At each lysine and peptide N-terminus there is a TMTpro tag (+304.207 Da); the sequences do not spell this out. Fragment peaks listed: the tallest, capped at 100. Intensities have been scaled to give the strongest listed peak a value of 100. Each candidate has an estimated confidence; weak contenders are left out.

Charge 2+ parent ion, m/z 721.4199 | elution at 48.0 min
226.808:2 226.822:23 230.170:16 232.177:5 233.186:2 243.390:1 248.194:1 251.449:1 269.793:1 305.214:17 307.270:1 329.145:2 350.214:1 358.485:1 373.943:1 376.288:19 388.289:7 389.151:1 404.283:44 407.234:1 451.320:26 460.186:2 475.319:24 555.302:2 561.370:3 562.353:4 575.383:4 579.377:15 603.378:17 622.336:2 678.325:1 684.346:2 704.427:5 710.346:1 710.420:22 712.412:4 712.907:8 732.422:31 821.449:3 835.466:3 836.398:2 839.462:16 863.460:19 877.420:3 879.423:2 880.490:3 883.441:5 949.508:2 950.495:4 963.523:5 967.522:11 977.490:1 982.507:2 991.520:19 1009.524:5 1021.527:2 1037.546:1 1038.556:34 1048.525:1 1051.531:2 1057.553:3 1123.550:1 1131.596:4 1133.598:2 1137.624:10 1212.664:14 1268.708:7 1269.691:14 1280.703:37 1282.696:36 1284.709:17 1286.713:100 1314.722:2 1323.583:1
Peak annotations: y1 +K (451.32); y2 +Q (579.38); y3 +M (710.42); y4 +E (839.46); y5 +Q (967.52); y6 +A (1038.56); b1 +V (404.28); b2 +A (475.32); b3 +Q (603.38); b4 +E (732.42); b5 +M (863.46); b6 +Q (991.52); y2-H2O (561.37); y2-NH3 (562.35); y4-H2O (821.45); y5-H2O (949.51); y5-NH3 (950.50); y6-NH3 (1021.53); a1 (376.29); a3 (575.38); a4 (704.43); a5 (835.47); a6 (963.52); p-H2O(2+) (712.41); p-NH3(2+) (712.91); internal-AQE (329.15); internal-QEM (389.15); internal-AQEM (460.19); intact tag (305.21)
Putative peptide: VAQEMQK
Certainty: very strong
Modified residues: only the fixed ones
Molecular formula: C50[13C]14H110N12[15N]4O18S
Theoretical neutral mass: 1440.8256 Da
Precursor mass error: -0.2 ppm
Bond coverage: 6 of 6
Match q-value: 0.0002

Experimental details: Digest: trypsin. Mass spectrometer: Orbitrap Fusion Lumos.